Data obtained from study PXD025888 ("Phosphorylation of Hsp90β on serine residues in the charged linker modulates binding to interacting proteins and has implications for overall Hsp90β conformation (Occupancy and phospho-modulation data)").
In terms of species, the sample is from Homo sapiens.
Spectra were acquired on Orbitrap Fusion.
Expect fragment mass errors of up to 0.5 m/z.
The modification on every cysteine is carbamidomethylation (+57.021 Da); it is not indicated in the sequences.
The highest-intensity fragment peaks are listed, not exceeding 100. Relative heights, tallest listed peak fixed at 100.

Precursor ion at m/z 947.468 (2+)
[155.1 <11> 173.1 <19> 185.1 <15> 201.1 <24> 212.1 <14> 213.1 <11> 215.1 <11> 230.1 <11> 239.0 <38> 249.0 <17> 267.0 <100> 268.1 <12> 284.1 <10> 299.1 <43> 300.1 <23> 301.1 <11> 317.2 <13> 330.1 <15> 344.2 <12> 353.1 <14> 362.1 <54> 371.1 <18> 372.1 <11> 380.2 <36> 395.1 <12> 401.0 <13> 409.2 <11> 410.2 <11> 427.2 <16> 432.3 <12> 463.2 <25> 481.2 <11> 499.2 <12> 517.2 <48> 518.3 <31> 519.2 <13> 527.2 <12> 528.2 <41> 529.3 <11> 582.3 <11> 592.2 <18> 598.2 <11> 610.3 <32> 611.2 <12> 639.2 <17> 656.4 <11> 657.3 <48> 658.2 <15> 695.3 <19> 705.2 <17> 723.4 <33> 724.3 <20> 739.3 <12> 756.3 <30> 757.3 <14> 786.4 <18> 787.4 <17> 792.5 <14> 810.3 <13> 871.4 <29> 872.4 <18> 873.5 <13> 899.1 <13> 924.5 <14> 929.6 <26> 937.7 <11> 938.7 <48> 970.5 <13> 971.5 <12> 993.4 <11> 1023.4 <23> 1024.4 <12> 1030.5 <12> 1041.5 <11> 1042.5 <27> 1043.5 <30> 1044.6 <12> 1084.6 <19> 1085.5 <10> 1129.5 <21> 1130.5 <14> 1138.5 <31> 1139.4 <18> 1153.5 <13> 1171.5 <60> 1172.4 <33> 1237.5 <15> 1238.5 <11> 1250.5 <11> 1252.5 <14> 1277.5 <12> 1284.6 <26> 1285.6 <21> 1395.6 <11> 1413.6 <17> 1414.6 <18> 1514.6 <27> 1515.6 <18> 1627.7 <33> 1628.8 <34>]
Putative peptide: HELTEISNVDVETQSGK(+8.01) 99%
Formula: C72[13C]6H128N20[15N]2O32
Cleavages seen: 15 of 16
Protein match: Neuroblast differentiation-associated protein AHNAK (AHNAK, Q09666)
Residues: 187-203
Taxon: Homo sapiens
Precursor neutral mass: 1892.921 Da
Annotation:
155.1,y1
212.1,y2
239.0,a2
249.0,b2-H2O
267.0,b2
299.1,y3
362.1,b3-H2O
380.2,b3
409.2,y4-H2O
410.2,y4-NH3
427.2,y4
463.2,b4-H2O
481.2,b4
528.2,y5
529.3,y5+i
582.3,a5
592.2,b5-H2O
610.3,b5
611.2,b5+i
657.3,y6
658.2,y6+i
695.3,a6
705.2,b6-H2O
723.4,b6
724.3,b6+i
739.3,y7-NH3
756.3,y7
757.3,y7+i
810.3,b7
871.4,y8
872.4,y8+i
924.5,b8
938.7,prec-H2O²⁺
970.5,y9
1023.4,b9
1024.4,b9+i
1084.6,y10
1085.5,y10+i
1138.5,b10
1139.4,b10+i
1153.5,y11-H2O
1171.5,y11
1172.4,y11+i
1237.5,b11
1238.5,b11+i
1284.6,y12
1285.6,y12+i
1413.6,y13
1414.6,y13+i
1514.6,y14
1515.6,y14+i
1627.7,y15
1628.8,y15+i